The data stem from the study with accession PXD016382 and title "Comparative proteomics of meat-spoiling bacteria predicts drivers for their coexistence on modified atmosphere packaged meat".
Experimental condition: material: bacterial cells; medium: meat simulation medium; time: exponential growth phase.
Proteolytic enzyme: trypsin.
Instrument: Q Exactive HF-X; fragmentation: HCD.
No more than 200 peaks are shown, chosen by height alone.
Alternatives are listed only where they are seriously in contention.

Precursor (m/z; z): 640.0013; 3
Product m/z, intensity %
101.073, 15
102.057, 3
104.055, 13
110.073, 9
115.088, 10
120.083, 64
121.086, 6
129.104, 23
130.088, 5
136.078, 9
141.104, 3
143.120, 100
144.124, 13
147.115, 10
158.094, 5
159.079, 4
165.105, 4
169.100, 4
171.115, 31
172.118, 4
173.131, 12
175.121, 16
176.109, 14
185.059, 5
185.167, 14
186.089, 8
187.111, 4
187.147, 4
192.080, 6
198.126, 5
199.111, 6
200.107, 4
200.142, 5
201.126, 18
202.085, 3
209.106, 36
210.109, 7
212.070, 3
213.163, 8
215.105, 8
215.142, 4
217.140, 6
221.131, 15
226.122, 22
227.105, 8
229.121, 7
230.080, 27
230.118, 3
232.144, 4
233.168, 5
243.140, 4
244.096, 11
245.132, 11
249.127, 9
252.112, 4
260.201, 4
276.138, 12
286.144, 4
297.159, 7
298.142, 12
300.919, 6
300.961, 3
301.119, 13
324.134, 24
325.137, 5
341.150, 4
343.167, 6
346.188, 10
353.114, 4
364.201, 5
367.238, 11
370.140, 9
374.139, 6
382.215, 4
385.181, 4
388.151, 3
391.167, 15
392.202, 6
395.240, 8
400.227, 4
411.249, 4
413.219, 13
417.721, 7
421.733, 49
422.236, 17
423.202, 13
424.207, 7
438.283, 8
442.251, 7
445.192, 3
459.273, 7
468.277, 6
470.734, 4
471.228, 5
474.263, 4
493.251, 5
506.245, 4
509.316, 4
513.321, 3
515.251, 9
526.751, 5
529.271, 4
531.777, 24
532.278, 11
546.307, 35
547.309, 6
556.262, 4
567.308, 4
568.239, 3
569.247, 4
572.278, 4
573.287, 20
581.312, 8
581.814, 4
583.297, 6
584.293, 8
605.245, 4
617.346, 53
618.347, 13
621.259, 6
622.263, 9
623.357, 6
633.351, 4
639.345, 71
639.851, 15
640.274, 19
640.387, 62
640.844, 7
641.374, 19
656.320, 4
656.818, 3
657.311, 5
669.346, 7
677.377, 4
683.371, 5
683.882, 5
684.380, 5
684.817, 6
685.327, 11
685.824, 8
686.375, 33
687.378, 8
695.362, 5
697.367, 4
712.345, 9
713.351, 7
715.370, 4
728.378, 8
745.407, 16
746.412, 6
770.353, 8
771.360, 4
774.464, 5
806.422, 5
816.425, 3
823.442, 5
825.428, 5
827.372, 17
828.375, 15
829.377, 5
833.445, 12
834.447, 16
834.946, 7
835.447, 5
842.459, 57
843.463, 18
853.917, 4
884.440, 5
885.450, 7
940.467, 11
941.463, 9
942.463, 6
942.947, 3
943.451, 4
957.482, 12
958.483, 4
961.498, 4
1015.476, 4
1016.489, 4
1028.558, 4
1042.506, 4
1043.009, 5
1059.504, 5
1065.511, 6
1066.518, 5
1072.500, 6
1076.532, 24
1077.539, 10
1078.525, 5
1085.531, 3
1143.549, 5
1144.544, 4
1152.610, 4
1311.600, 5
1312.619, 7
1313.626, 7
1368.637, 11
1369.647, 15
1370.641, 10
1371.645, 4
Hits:
1. KNAQMIFQDPQASLNGR: 99%
Mods: none; Precursor mass error: +15.3 ppm; Explained intensity: 34%; Bonds covered: 13 of 16
Matched peaks:
  120.08 F immonium
  842.46 y8
  617.35 y6
  421.73 y8 2+
  546.31 y5
  686.38 b6
  1076.53 b9
  226.12 b2-NH3
  573.29 b5
  843.46 y8 M+1
  422.24 y8 2+ M+1
  175.12 y1
  745.41 y7
  391.17 FQD internal
  101.07 Q immonium
  104.06 M immonium
  618.35 y6 M+1
  413.22 y8-NH3 2+
  957.48 y9
  833.45 b7
  940.47 y9-NH3
  346.19 y3
  1077.54 b9 M+1
  941.46 y9-NH3 M+1
  728.38 y7-NH3
  687.38 b6 M+1
  669.35 b6-NH3
  459.27 y4
  442.25 b4
  297.16 b3-NH3
  942.46 y9-NH3 M+2
  746.41 y7 M+1
  547.31 y5 M+1
  392.20 MIF internal
  121.09 F immonium M+1
  158.09 y1-NH3
  825.43 y8-NH3
  1059.50 b9-NH3
  364.20 y7-H2O 2+
  556.26 b5-NH3
  232.14 y2
  341.15 QDP internal
  961.50 b8
  958.48 y9 M+1
  470.73 y9-NH3 2+
  400.23 QASL internal
  445.19 NAQM internal
  816.43 b7-NH3